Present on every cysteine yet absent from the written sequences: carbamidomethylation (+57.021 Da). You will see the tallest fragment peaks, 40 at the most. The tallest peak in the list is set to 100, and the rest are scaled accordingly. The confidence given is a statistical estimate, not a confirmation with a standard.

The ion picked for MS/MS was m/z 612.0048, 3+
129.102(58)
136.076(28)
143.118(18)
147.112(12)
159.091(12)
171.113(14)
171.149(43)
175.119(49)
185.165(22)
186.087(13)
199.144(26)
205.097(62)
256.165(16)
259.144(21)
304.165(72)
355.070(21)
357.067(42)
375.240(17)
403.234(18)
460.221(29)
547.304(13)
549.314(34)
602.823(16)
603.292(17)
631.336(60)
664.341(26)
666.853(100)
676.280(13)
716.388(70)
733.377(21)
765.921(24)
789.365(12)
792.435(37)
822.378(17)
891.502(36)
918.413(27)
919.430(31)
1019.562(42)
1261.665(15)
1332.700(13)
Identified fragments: 143.118 = int. VA-CO, 171.113 = int. VA, 171.149 = int. VV-CO, 175.119 = y1, 186.087 = int. GQ, 199.144 = int. VV, 205.097 = b2, 256.165 = int. GVV, 304.165 = b3, 375.240 = a4, 403.234 = b4, 549.314 = y4, 602.823 = y11++, 631.336 = y12++, 664.341 = y5, 666.853 = y13++, 716.388 = y14++, 765.921 = y15++, 792.435 = y6, 891.502 = y7, 1019.562 = y9, 1261.665 = y12, 1332.700 = y13
Peptide matches:
- FGVVVAGGQGAVKDQVFR: very strong
Elemental formula: C83H132N24O23
Calculated monoisotopic mass: 1832.9897 Da
Error: +1.6 ppm
Intensity explained: 67%
Bonds covered: 12 of 17
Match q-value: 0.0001
Observed mass: 1832.993 Da

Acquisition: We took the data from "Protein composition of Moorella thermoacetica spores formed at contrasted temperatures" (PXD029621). The sample is from Moorella thermoacetica ATCC 39073. Sample conditions: strain: ATCC 39073; material: spores; treatment: sporulation at 55 °C; medium: meat liver agar; extract: total spore protein extract. Peptides were generated by digestion with trypsin. Fragmentation: HCD; instrument: Exactive Plus.